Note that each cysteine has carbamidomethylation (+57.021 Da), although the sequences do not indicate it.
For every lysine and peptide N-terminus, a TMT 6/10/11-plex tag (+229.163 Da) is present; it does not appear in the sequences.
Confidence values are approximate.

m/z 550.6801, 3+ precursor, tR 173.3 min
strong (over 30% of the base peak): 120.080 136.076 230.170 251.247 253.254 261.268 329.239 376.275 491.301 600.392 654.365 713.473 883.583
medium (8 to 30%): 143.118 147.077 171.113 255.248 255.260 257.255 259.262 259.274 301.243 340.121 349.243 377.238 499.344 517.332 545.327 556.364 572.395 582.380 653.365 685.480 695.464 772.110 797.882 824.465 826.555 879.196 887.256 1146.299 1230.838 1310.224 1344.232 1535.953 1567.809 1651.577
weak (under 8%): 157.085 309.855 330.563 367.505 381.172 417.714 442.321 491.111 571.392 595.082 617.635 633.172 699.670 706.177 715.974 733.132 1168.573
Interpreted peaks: imm. Y = 136.08, internal IG-CO = 143.12, internal IG = 171.11, cleaved tag = 230.17, a1+ = 301.24, b1+ = 329.24, y1+ = 376.28, b2+ = 442.32, y2+ = 491.30, b3+ = 499.34, a4+ = 572.40, b4-H2O+ = 582.38, b4+ = 600.39, y3+ = 654.37, a5+ = 685.48, b5-H2O+ = 695.46, b5+ = 713.47, y5+ = 824.47, b6+ = 826.56, b7+ = 883.58
Interpretation: VIGTLLGIYDK
How sure: 99%
Calculated monoisotopic mass: 1649.0169 Da | Error: +0.9 ppm | Bond coverage: 10 of 10 | Taxon: Mytilus galloprovincialis

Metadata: organism=Mytilus galloprovincialis. Experimental condition: material: oocytes; multiplexed conditions: seawater control, DMSO 1.5 M, ethylene glycol 1.5 M, each cryoprotectant with flash freezing or monitored slow freezing; fraction: 8. Proteins were proteolysed with trypsin. The mass spectrometer used for acquisition was LTQ Orbitrap Elite.